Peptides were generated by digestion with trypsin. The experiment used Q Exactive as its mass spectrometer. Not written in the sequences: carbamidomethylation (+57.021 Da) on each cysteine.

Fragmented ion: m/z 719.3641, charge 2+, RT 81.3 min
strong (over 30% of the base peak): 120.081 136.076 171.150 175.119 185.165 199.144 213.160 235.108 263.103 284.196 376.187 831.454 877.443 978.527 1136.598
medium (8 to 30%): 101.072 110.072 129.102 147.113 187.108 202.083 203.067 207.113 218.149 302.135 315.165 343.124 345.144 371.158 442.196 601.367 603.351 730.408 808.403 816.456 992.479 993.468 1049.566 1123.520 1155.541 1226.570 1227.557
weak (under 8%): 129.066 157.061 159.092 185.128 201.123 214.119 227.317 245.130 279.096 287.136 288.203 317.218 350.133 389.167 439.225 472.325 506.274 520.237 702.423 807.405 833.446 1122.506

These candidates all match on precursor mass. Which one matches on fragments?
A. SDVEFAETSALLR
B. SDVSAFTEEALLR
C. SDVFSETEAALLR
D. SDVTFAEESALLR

Candidate B, SDVSAFTEEALLR. Number of matched b and y ions: 6 for A, 12 for B, 6 for C and 6 for D.

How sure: very strong, 99%
Explained peaks:
* 120.081 = immonium F
* 175.119 = y1
* 203.067 = b2
* 288.203 = y2
* 302.135 = b3
* 371.158 = b4-H2O
* 389.167 = b4
* 442.196 = b5-H2O
* 472.325 = y4
* 601.367 = y5
* 730.408 = y6
* 831.454 = y7
* 978.527 = y8
* 1049.566 = y9
* 1136.598 = y10